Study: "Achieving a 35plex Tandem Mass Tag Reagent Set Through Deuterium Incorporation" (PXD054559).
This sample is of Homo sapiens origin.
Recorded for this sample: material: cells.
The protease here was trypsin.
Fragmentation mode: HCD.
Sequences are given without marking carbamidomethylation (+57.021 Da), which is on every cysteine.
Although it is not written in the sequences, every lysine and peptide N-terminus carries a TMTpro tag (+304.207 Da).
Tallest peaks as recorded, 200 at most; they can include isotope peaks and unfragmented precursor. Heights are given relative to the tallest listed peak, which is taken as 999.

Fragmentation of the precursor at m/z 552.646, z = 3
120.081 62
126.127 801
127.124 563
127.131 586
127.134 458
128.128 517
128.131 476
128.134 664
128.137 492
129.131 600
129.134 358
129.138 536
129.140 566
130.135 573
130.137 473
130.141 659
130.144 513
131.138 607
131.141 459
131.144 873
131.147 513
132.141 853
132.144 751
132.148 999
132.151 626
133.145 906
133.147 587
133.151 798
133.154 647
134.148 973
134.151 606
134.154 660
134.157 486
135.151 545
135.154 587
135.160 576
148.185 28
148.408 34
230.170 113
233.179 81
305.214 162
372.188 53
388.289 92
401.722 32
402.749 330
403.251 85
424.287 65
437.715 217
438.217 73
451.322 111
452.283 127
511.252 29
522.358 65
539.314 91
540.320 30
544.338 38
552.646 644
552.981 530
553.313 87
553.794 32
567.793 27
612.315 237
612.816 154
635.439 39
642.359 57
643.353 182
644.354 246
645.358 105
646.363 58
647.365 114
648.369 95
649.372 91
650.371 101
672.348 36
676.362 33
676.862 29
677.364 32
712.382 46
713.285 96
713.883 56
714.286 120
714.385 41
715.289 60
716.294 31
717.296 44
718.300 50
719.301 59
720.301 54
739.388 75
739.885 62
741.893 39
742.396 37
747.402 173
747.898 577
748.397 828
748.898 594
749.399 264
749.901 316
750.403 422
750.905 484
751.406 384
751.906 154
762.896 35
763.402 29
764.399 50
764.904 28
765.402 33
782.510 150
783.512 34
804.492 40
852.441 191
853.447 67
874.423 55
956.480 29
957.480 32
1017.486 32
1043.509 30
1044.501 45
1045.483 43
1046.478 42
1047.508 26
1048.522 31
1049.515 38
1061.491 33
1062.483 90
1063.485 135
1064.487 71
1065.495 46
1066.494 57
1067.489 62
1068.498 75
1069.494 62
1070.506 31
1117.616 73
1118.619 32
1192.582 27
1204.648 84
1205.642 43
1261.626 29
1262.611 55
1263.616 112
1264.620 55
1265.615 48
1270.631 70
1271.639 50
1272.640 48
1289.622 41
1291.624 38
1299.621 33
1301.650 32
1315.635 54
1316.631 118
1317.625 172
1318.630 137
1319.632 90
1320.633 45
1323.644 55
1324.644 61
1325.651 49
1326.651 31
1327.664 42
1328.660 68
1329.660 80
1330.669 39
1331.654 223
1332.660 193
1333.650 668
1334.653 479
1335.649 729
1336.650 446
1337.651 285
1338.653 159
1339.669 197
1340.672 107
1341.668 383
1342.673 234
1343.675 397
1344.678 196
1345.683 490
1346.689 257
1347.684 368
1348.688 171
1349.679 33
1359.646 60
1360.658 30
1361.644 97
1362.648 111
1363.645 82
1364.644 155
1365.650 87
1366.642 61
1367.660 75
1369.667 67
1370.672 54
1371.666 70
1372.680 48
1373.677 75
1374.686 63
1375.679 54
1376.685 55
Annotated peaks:
451.322	y_1
522.358	y_2
635.439	y_3
782.510	y_4
1117.616	y_7
1204.648	y_8
452.283	b_1
539.314	b_2
874.423	b_5
424.287	a_1
552.646	prec³⁺
120.081	Imm-F
305.214	cleaved tag
126.127	reporter ion
127.124	reporter ion
127.131	reporter ion
127.134	reporter ion
128.128	reporter ion
128.131	reporter ion
128.134	reporter ion
128.137	reporter ion
129.131	reporter ion
129.134	reporter ion
129.138	reporter ion
129.140	reporter ion
130.135	reporter ion
130.137	reporter ion
130.141	reporter ion
130.144	reporter ion
131.138	reporter ion
131.141	reporter ion
131.144	reporter ion
131.147	reporter ion
132.141	reporter ion
132.144	reporter ion
132.148	reporter ion
132.151	reporter ion
133.145	reporter ion
133.147	reporter ion
133.151	reporter ion
133.154	reporter ion
134.148	reporter ion
134.151	reporter ion
134.154	reporter ion
134.157	reporter ion
135.151	reporter ion
135.154	reporter ion
135.160	reporter ion
540.320	b_2 M+1
552.981	prec³⁺ M+1
553.313	prec³⁺ M+2
783.512	y_4 M+1
1118.619	y_7 M+1
1205.642	y_8 M+1
Top hit: FSPTDFLAK with a sodium ion in place of a proton (+21.982 Da) (unlocalised) [tentative, 40%]